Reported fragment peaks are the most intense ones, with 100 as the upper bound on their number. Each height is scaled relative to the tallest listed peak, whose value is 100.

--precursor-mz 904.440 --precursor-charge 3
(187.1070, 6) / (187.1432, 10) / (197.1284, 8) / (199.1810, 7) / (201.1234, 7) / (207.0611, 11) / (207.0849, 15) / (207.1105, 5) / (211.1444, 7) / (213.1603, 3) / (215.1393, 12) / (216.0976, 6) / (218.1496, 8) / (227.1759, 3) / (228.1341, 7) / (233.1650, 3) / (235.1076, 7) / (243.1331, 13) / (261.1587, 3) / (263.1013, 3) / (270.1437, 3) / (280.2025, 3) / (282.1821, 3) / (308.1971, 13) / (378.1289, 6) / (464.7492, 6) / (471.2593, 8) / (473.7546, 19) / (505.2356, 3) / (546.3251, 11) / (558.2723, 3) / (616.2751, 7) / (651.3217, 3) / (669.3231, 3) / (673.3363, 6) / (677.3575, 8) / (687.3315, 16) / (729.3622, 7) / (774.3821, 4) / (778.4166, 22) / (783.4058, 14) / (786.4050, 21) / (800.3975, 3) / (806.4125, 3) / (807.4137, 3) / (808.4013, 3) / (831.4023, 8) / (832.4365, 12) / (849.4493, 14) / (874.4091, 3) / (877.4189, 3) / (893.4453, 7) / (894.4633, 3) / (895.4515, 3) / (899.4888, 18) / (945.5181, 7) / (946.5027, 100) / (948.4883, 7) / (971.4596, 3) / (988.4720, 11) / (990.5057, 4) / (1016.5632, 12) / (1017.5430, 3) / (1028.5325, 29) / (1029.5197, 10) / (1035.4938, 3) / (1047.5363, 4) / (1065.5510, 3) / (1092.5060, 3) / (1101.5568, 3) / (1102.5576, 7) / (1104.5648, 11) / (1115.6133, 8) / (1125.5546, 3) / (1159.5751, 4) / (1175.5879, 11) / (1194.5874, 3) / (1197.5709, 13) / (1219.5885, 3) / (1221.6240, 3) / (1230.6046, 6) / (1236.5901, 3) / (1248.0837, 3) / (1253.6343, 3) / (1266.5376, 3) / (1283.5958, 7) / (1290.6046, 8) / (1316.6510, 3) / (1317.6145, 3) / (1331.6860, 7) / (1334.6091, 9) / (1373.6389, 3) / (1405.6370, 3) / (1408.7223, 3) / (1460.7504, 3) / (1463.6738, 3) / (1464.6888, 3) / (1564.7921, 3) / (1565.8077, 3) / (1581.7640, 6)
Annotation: 218.1496: y2; 546.3251: y5; 677.3575: y6; 778.4166: y7; 849.4493: y8; 946.5027: y9; 473.7546: y9^2+; 1047.5363: y10; 1104.5648: y11; 1219.5885: y12; 1334.6091: y13; 673.3363: b6; 774.3821: b7; 988.4720: b9; 1101.5568: b10; 1230.6046: b11; 201.1234: y2-17; 832.4365: y8-17; 464.7492: y9-18^2+; 1029.5197: y10-18; 1317.6145: y13-17; 1463.6738: y14-18; 1464.6888: y14-17; 1092.5060: y20-18^2+; 1197.5709: y22-18^2+; 270.1437: int TPA; 308.1971: int PPI; 378.1289: int FDD; 471.2593: int PPIY; 616.2751: int PATMSQ; 687.3315: int PPIYTD
Ranked matches:
1) MAPPIYTDVLEFDDGTPATMSQIAK (0.99)
Explained intensity: 46%; Bond coverage: 15 of 24; Source protein: Cytochrome c1, heme protein, mitochondrial (CYC1, P08574); Taxon: Homo sapiens; Order taken from the database: M1-Y6, D8-V9, S21-I23, A24-K25

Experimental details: Species sampled: Homo sapiens. Experimental condition: strain: OVISE; material: cultured cells; genotype: ARID1A mutant with tet-inducible wild-type ARID1A; treatment: vehicle (DMSO); time: 96 h; medium: RPMI 1640 with 10% fetal calf serum. The peptide ions were fragmented by HCD.